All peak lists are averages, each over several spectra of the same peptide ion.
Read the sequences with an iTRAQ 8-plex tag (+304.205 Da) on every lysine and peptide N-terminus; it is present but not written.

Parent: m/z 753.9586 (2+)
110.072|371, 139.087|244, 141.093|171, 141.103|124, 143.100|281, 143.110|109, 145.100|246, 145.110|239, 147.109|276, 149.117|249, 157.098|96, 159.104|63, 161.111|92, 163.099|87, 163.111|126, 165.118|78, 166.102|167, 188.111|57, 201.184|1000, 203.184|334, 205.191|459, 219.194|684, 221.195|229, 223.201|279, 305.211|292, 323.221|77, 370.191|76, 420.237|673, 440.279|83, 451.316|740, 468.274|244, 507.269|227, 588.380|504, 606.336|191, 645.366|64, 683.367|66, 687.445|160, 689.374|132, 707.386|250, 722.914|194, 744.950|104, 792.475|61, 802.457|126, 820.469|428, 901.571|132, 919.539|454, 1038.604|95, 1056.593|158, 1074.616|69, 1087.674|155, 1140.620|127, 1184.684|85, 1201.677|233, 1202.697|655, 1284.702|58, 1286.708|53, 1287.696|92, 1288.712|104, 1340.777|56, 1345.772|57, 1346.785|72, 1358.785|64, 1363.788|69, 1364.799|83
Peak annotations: y1 (451.316), y2 (588.380), y3 (687.445), y5 (901.571), y7 (1087.674), b1 (420.237), b2 (507.269), b3 (606.336), b4 (707.386), b5 (820.469), b6 (919.539), b7 (1056.593), b4-H2O (689.374), b5-H2O (802.457), a5 (792.475), prec-H2O++ (744.950), immonium H (110.072), whole tag (305.211)
Peptide call: DSVTLVHK
Chance of being right: 99%
Backbone bonds with an ion: 7 of 7
Protein match: Isocitrate dehydrogenase [NADP] (icd, P08200)

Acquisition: Species sampled: Escherichia coli. Fragmented by HCD.